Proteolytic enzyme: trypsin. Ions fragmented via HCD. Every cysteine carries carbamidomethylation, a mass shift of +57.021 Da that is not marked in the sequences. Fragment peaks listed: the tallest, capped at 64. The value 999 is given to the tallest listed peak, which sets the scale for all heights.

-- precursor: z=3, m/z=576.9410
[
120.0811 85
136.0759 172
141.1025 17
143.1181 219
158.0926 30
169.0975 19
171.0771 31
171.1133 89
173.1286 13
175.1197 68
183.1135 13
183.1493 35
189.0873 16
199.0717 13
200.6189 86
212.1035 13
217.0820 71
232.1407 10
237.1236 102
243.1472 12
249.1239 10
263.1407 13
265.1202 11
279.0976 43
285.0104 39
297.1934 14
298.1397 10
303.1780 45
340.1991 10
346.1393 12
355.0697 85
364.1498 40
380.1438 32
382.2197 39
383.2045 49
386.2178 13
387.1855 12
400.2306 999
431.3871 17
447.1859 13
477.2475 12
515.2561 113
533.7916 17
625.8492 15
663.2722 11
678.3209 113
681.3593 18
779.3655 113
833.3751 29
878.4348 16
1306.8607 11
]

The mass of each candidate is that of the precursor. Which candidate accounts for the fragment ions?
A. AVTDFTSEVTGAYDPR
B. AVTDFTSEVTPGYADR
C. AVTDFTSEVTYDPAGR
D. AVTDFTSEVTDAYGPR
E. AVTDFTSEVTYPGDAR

Final answer: C, AVTDFTSEVTYDPAGR.

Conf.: 99%
Fragment matches: {"y4": 400.2306, "a2": 143.1181, "imm. Y": 136.0759, "y7": 779.3655, "y5": 515.2561, "y6": 678.3209, "internal-TY-28": 237.1236, "b2": 171.1133, "y4^2": 200.6189, "imm. F": 120.0811, "internal-TD": 217.0820, "y1": 175.1197, "y4-17": 383.2045, "y3": 303.1780, "internal-YD": 279.0976, "internal-TDF": 364.1498, "y4-18": 382.2197, "internal-TYD": 380.1438, "internal-TS-18": 171.0771, "y1-17": 158.0926, "b8-18": 833.3751, "internal-PA": 169.0975, "internal-PA-28": 141.1025, "internal-TS": 189.0873, "y8": 878.4348, "internal-YDPA": 447.1859, "internal-TD-18": 199.0717, "internal-TDF-18": 346.1393, "b4": 387.1855, "internal-TY": 265.1202, "y2": 232.1407, "y5-18^2": 249.1239}